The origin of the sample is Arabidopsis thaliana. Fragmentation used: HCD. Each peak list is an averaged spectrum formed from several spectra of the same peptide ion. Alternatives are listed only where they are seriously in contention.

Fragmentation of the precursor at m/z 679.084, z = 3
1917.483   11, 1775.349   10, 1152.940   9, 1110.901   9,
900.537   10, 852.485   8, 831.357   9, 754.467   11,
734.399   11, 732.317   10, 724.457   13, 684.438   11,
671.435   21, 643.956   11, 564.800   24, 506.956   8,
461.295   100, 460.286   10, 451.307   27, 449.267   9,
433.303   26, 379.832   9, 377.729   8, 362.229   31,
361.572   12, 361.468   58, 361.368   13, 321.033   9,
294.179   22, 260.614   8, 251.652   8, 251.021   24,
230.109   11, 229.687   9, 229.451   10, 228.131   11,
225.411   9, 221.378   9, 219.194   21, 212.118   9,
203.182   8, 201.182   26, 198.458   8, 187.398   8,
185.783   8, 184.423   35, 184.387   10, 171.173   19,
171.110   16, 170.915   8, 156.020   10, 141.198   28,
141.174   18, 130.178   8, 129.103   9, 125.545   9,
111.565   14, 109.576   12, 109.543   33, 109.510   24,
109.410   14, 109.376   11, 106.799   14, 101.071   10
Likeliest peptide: [iTRAQ8plex]-GVPLTQLNLASSVK[iTRAQ8plex]
Certainty: 0.90
Molecular formula: C77[13C]14H159N23[15N]2O26
Calculated mass: 2034.2298 Da
Share of listed intensity explained: 25%
Stretches of unproven order: P3-L4, T5-Q6, L7-A10, S11-V13
What each peak is:
imm Q: 101.071
b_1: 362.229
a_2: 433.303
y_1: 451.307
b_2: 461.295
b_4: 671.435
y_4: 724.457
b_5-H2O: 754.467
b_6: 900.537